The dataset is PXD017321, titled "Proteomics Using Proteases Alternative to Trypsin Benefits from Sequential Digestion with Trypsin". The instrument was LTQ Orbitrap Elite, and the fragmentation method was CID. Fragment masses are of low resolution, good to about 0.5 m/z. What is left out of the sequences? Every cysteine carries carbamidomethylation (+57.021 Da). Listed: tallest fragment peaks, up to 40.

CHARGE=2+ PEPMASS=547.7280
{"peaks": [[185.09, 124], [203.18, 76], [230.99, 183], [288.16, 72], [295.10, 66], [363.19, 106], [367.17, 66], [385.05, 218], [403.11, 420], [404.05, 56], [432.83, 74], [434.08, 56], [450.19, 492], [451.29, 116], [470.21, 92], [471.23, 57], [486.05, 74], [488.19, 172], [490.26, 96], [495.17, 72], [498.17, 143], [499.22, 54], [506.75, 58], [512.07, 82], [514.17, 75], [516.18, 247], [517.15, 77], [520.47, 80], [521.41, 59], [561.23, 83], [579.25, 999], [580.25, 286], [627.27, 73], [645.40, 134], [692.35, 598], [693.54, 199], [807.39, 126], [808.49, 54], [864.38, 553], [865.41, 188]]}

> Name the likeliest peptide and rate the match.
{"DDGDIESSEK": "confident, 99%"}

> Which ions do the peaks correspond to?
a2+ 203.18
b2+ 230.99
b3+ 288.16
y3+ 363.19
b4-H2O+ 385.05
b4+ 403.11
b4+ 13C 404.05
y8++ 432.83
y4+ 450.19
y4+ 13C 451.29
a5+ 488.19
y9++ 490.26
b5-H2O+ 498.17
b5-H2O+ 13C 499.22
b5+ 516.18
b5+ 13C 517.15
y5-H2O+ 561.23
y5+ 579.25
y5+ 13C 580.25
b6-H2O+ 627.27
y6+ 692.35
y6+ 13C 693.54
y7+ 807.39
y7+ 13C 808.49
y8+ 864.38
y8+ 13C 865.41

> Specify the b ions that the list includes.
b2, b3, b4 and b5.

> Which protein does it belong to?
Uncharacterized ABC transporter ATP-binding protein C825.01 (SPCC825.01, Q9USH9), residues 167 to 176.